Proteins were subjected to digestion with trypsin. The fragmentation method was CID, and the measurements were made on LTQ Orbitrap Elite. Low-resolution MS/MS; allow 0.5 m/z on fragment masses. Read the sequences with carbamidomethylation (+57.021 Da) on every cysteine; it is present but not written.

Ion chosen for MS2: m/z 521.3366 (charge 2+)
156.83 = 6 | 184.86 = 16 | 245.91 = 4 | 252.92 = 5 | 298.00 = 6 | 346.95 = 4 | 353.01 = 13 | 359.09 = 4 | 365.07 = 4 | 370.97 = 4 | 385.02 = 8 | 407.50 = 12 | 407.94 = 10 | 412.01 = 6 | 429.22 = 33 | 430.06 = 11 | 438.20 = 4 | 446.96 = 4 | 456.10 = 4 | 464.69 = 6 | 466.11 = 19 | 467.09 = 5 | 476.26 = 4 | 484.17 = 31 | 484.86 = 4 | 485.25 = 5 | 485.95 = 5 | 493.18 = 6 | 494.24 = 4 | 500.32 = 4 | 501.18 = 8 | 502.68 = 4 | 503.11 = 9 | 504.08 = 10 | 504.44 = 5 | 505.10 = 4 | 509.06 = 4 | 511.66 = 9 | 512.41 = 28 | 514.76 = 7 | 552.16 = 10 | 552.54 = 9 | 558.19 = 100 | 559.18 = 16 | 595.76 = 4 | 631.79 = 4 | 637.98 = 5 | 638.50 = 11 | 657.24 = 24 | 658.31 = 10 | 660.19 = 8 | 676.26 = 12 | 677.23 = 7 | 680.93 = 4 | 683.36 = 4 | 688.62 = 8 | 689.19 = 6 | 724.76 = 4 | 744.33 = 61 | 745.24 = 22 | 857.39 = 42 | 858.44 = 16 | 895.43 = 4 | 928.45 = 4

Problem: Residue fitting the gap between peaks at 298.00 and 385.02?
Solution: Observed difference: 87.02. Matching residue: serine (S). Residue mass: 87.03.

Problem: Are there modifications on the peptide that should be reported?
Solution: No, none to report.

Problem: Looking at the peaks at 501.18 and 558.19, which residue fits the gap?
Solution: The residue mass of glycine (G) is 57.02, which matches the gap of 57.01.

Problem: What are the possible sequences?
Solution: LAISVGAALVK - 0.99

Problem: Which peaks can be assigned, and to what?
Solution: 245.91 = y2; 359.09 = y3; 501.18 = y5; 558.19 = y6; 657.24 = y7; 744.33 = y8; 857.39 = y9; 429.22 = y9++; 928.45 = y10; 464.69 = y10++; 184.86 = b2; 298.00 = b3; 385.02 = b4; 484.17 = b5; 683.36 = b8; 895.43 = b10; 466.11 = b5-H2O; 512.41 = p-H2O++; 467.09 = b5-H2O M+1; 559.18 = y6 M+1; 658.31 = y7 M+1; 745.24 = y8 M+1; 858.44 = y9 M+1